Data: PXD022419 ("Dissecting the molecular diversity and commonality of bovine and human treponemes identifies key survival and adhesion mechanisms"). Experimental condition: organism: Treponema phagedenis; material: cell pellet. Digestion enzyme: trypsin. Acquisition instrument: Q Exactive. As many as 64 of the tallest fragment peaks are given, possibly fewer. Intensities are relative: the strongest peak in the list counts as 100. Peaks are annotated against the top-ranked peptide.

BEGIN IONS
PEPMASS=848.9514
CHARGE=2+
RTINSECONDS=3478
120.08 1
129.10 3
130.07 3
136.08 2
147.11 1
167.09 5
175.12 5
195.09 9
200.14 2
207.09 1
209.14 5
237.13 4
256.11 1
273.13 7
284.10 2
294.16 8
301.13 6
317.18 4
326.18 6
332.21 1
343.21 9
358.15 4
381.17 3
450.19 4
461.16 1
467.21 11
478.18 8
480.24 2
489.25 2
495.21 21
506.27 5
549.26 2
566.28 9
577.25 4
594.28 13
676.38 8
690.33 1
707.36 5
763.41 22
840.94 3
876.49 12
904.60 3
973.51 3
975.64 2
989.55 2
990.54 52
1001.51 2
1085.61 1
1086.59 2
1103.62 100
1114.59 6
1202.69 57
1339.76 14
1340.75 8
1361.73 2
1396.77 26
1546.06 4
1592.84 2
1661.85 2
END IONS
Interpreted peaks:
- 175.12: y(1)
- 343.21: y(3)
- 506.27: y(4)
- 676.38: y(6)
- 763.41: y(7)
- 876.49: y(8)
- 990.54: y(9)
- 1103.62: y(10)
- 1202.69: y(11)
- 1339.76: y(12)
- 1396.77: y(13)
- 301.13: b(2)
- 358.15: b(3)
- 495.21: b(4)
- 594.28: b(5)
- 707.36: b(6)
- 326.18: y(3)-NH3
- 489.25: y(4)-NH3
- 973.51: y(9)-NH3
- 1085.61: y(10)-H2O
- 1086.59: y(10)-NH3
- 284.10: b(2)-NH3
- 478.18: b(4)-NH3
- 577.25: b(5)-NH3
- 690.33: b(6)-NH3
- 273.13: a(2)
- 467.21: a(4)
- 566.28: a(5)
- 167.09: internal GH-CO
- 195.09: internal GH
- 209.14: internal HV-CO
- 237.13: internal HV
- 294.16: internal GHV
- 381.17: internal WGH
- 480.24: internal WGHV
- 136.08: Y immonium
Peptide: NWGHVINLSGLYPAR, secure, 99%
Modified residues: none
Formula: C78H117N23O20
Bonds covered: 11 of 14
Measured neutral mass: 1695.888 Da
Residues whose order the peaks leave open: N1-W2, G10-L11, P13-A14